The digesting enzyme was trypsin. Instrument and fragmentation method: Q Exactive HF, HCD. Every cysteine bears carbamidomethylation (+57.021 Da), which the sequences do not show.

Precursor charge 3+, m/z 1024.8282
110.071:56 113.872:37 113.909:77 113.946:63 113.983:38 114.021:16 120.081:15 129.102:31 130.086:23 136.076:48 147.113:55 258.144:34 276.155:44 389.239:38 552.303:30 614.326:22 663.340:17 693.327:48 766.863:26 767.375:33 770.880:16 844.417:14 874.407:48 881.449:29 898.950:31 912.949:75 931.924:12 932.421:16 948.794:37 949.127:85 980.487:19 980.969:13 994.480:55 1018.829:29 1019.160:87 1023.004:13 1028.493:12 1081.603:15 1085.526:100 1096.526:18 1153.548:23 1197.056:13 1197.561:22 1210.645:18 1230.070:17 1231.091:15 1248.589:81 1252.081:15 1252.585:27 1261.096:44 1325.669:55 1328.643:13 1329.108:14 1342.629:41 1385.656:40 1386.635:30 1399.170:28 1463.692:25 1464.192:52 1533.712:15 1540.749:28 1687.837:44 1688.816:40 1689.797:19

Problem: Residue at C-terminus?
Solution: Lysine, written K.

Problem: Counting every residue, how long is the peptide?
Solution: The peptide has 26 residues.

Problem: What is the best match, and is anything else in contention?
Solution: {"IDQTRPVASLEDSQFHYGFNSQYLEK": "99%"}

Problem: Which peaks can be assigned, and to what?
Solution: 1085.526: y9, 1019.160: p-NH3^3, 949.127: y24^3 iso1, 1248.589: y10, 912.949: b16^2, 110.071: Imm-H, 147.113: y1, 994.480: b17^2, 1325.669: b12, 1464.192: b25^2 iso1, 693.327: y11^2, 874.407: y14^2, 136.076: Imm-Y, 1261.096: b22^2, 276.155: y2, 1687.837: b15, 1342.629: b23^2, 1385.656: y11, 389.239: y3, 948.794: y24^3, 258.144: y2-H2O, 129.102: y1-H2O, 552.303: y4, 1018.829: p-H2O^3, 1399.170: b24^2, 1540.749: b14, 1252.585: b22-NH3^2, 766.863: y12^2, 1463.692: b25^2, 130.086: y1-NH3, 1153.548: b20^2, 1197.561: b21^2 iso1, 614.326: b5, 1096.526: b19^2, 1210.645: b11, 663.340: b12^2, 1230.070: y21^2, 770.880: b14^2, 932.421: y15^2 iso1, 120.081: Imm-F, 1252.081: b22-H2O^2, 1081.603: b10, 844.417: b15^2, 1197.056: b21^2, 1028.493: y8, 931.924: y15^2